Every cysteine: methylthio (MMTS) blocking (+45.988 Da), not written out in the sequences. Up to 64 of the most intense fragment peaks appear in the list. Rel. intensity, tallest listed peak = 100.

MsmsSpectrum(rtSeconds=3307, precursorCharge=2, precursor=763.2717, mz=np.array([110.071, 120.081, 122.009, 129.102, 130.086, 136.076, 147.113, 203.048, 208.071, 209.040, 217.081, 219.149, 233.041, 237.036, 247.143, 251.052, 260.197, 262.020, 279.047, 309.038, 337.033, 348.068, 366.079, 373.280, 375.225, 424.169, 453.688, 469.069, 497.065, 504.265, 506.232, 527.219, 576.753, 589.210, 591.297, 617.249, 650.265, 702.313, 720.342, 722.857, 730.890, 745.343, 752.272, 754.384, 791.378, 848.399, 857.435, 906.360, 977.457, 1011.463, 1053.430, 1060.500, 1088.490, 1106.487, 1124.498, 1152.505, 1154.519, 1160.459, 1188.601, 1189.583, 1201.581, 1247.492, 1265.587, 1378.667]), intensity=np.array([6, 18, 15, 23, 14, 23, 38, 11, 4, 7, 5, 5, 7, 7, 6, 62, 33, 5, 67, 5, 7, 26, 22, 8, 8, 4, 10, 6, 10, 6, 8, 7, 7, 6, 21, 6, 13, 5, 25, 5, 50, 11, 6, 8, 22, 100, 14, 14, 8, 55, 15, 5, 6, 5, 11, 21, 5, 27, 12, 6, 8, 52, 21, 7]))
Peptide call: CESCYGAESEDIK - near certain, 99%
Molecular formula: C59H92N14O25S4; Share of listed intensity explained: 64%; Bonds covered: 11 of 12; Protein match: Endoplasmic reticulum-Golgi intermediate compartment protein (Ergic3, D3ZU83); Position in protein: 197-209
Fragment matches: 122.009 (a1); 129.102 (y1-H2O); 130.086 (y1-NH3); 136.076 (imm. Y); 147.113 (y1); 209.040 (internal-SC-CO); 217.081 (internal-ES); 237.036 (internal-SC); 251.052 (a2); 260.197 (y2); 279.047 (b2); 348.068 (b3-H2O); 366.079 (b3); 375.225 (y3); 497.065 (b4-H2O); 504.265 (y4); 506.232 (y9++); 591.297 (y5); 720.342 (y6); 791.378 (y7); 848.399 (y8); 1011.463 (y9); 1160.459 (y10); 1247.492 (y11)

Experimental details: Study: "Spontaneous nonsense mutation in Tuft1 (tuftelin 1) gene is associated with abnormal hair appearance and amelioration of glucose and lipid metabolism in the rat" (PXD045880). Species of origin: Rattus norvegicus. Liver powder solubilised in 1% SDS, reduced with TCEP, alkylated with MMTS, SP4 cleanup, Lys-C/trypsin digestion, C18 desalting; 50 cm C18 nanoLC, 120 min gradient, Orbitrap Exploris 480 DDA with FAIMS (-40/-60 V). The sample: strain: BXH6 recombinant inbred; material: liver; genotype: wild type. Cleavage enzyme: trypsin. Fragment spectra were generated by HCD and measured on Orbitrap Exploris 480.